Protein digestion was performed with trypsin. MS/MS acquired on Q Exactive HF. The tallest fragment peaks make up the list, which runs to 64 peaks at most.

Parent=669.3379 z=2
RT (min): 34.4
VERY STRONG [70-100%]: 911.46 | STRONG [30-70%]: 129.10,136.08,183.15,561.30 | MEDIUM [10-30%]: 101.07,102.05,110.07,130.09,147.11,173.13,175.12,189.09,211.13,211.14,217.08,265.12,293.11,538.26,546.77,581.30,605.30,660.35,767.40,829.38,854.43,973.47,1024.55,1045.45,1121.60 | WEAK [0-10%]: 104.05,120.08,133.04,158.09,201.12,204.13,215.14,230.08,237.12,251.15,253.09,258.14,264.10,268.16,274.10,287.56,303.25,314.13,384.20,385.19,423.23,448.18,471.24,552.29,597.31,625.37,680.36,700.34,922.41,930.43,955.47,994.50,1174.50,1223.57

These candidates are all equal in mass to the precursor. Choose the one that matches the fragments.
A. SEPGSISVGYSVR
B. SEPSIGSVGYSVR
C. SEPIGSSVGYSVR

C (SEPIGSSVGYSVR). The counts of b and y ions that match are 10 for A, 10 for B and 12 for C.

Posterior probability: 0.99
Peak assignments: y1 (175.12), y5 (581.30), y6 (680.36), y7 (767.40), y7++ (384.20), y8 (854.43), y9 (911.46), y10 (1024.55), y11 (1121.60), y11++ (561.30), b2 (217.08), b3 (314.13), y1-NH3 (158.09), y11-H2O++ (552.29), a2 (189.09), internal-PI-CO (183.15), internal-PI (211.14), internal-IGS (258.14), internal-PIG (268.16), immonium E (102.05), immonium Y (136.08)